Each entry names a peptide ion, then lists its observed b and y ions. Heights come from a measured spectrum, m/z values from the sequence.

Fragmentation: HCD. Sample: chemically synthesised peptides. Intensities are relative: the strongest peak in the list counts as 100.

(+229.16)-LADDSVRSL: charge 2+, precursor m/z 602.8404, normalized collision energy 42
• 132.102,15 "y1"
• 219.134,28 "y2"
• 343.254,52 "b1"
• 375.235,13 "y3"
• 414.291,25 "b2"
• 474.303,9 "y4"
• 493.777,27 "b7++"
• 529.318,61 "b3"
• 537.293,9 "b8++"
• 561.336,100 "y5"
• 644.345,90 "b4"
• 676.362,51 "y6"
• 731.377,61 "b5"
• 791.389,9 "y7"
• 830.446,14 "b6"
• 862.427,23 "y8"

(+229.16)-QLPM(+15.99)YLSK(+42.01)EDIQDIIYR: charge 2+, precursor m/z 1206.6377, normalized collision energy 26
• 175.119,12 "y1"
• 338.182,10 "y2"
• 358.229,45 "b1"
• 451.266,11 "y3"
• 471.313,100 "b2"
• 564.350,39 "y4"
• 568.366,2 "b3"
• 679.377,4 "y5"
• 689.368,2 "b9++"
• 715.401,3 "b4"
• 807.436,4 "y6"
• 878.464,8 "b5"
• 920.520,30 "y7"
• 971.485,6 "y15++"
• 991.548,10 "b6"
• 1028.027,6 "y16++"
• 1035.547,8 "y8"
• 1078.580,4 "b7"
• 1248.686,3 "b8"
• 1334.695,3 "y10"
• 1421.727,6 "y11"
• 1492.755,6 "b10"
• 1534.811,3 "y12"
• 1941.963,4 "y15"

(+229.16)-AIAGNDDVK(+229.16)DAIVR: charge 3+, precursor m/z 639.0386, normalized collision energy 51
• 175.119,85 "y1"
• 274.187,11 "y2"
• 301.207,100 "b1"
• 387.271,5 "y3"
• 414.291,53 "b2"
• 458.309,72 "y4"
• 485.328,31 "b3"
• 515.335,2 "y7++"
• 542.350,18 "b4"
• 572.848,1 "y8++"
• 573.336,11 "y5"
• 656.393,7 "b5"
• 687.383,11 "y10++"
• 729.404,7 "b10++"
• 771.420,9 "b6"
• 886.447,24 "b7"
• 985.515,3 "b8"
• 1029.662,1 "y7"

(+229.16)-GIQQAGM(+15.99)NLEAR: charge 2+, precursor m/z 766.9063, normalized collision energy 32
• 175.119,44 "y1"
• 246.156,100 "y2"
• 287.192,31 "b1"
• 400.276,44 "b2"
• 488.283,6 "y4"
• 528.334,50 "b3"
• 602.326,12 "y5"
• 656.393,56 "b4"
• 727.430,56 "b5"
• 784.451,31 "b6"
• 931.487,6 "b7"
• 1045.530,12 "b8"
• 1133.537,12 "y10"
• 1158.614,6 "b9"
• 1287.656,12 "b10"
• 1358.694,6 "b11"

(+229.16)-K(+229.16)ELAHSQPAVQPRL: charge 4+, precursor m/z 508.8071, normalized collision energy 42
• 288.203,2 "y2"
• 294.218,2 "b1++"
• 346.555,6 "b5+++"
• 358.739,32 "b2++"
• 375.566,14 "b6+++"
• 385.256,17 "y3"
• 390.740,3 "y7++"
• 415.281,50 "b3++"
• 418.252,5 "b7+++"
• 450.800,100 "b4++"
• 513.314,11 "y4"
• 519.329,25 "b5++"
• 562.845,12 "b6++"
• 587.428,2 "b1"
• 612.383,18 "y5"
• 626.874,4 "b7++"
• 683.420,16 "y6"
• 716.471,6 "b2"
• 780.473,40 "y7"
• 829.555,5 "b3"
• 900.592,7 "b4"
• 995.563,1 "y9"